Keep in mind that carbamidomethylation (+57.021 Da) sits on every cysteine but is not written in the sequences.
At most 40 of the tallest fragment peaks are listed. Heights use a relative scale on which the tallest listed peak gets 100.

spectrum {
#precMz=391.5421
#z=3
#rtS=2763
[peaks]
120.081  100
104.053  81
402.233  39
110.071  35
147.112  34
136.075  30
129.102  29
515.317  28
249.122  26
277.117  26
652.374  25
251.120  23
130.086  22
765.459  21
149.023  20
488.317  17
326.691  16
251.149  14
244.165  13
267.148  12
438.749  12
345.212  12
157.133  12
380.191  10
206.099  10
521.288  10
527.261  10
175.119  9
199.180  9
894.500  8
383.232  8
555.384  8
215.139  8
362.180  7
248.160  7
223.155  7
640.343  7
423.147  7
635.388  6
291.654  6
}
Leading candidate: MFELHLGPTK (secure)
Modifications: none
Chemical formula: C54H85N13O14S
Error: -1.3 ppm
Matched intensity: 78%
Source protein: vesicle-fusing ATPase (LOC116298552, A0A6P8I6G7)
Residues: 306-315
Observed mass: 1171.604 Da
Order not shown by the fragments: none
Labelled peaks: imm(F) 120.081, imm(M) 104.053, y4 402.233, imm(H) 110.071, y1 147.112, y1-H2O 129.102, y5 515.317, internal-FE-CO 249.122, internal-FE 277.117, y6 652.374, a2 251.120, y1-NH3 130.086, y7 765.459, y6++ 326.691, internal-LH 251.149, y8-H2O++ 438.749, y3 345.212, internal-ELH 380.191, y9++ 521.288, internal-FELH 527.261, y8 894.500, y7++ 383.232, internal-ELH-H2O 362.180, y2 248.160, internal-LH-CO 223.155

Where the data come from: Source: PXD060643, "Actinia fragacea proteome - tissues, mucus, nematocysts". The material is from Actinia fragacea. Experimental condition: material: nematocysts; extract: SDT buffer protein extract, trypsin digest. Proteins were proteolysed with trypsin. Which instrument? Q Exactive HF.